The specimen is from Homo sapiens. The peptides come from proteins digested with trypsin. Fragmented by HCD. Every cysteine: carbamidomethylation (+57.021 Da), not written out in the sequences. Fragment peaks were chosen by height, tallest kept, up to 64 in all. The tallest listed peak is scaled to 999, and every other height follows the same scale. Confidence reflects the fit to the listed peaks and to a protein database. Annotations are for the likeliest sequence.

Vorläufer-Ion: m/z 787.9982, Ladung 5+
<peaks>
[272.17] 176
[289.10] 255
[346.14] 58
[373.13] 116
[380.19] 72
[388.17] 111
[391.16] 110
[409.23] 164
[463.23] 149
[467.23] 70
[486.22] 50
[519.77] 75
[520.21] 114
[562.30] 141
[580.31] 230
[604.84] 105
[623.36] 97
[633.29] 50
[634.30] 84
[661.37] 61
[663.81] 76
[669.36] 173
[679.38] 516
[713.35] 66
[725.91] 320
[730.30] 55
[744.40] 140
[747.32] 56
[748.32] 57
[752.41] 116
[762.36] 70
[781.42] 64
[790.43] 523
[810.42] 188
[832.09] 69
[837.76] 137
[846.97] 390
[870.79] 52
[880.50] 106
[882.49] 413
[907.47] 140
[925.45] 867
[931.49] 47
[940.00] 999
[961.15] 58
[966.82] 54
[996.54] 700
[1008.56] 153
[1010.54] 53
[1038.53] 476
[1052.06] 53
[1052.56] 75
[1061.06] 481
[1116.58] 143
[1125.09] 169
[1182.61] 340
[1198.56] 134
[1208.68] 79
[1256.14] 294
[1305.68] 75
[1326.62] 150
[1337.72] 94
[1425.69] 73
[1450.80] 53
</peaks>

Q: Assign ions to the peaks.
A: 272.17 (y2); 289.10 (int(CQ)); 346.14 (int(VMD)); 373.13 (int(DQE)); 380.19 (b3); 388.17 (int(CQV)); 391.16 (int(FDQ)); 409.23 (y3); 463.23 (b8^2); 467.23 (b4); 486.22 (int(DQEL)); 519.77 (b9^2); 520.21 (int(FDQE)); 562.30 (b5-18); 580.31 (b5); 604.84 (y10^2); 623.36 (y5); 661.37 (b6-18); 663.81 (b11^2); 669.36 (y11^2); 679.38 (b6); 713.35 (b12^2); 725.91 (y12^2); 752.41 (y6); 781.42 (y13-18^2); 790.43 (y13^2); 810.42 (b7); 837.76 (y21^3); 846.97 (y14^2); 870.79 (y22^3); 880.50 (y7); 882.49 (y15^2); 925.45 (b8); 931.49 (y16-17^2); 940.00 (y16^2); 966.82 (y24^3); 996.54 (y17^2); 1008.56 (y8); 1038.53 (b9); 1052.06 (y18-18^2); 1052.56 (y18-17^2); 1061.06 (y18^2); 1116.58 (y19-17^2); 1125.09 (y19^2); 1182.61 (y20^2); 1198.56 (b10); 1208.68 (y10); 1256.14 (y21^2); 1305.68 (y22^2); 1326.62 (b11); 1337.72 (y11); 1425.69 (b12); 1450.80 (y12)

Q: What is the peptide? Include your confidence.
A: IHESIVMDLCQVFDQELDALEIETVQKETIHPR
Assignment confidence: confident
Lower-ranked matches: -

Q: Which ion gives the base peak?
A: m/z 940.00 is y16^2: the last 16 residues (DALEIETVQKETIHPR), charge 2+.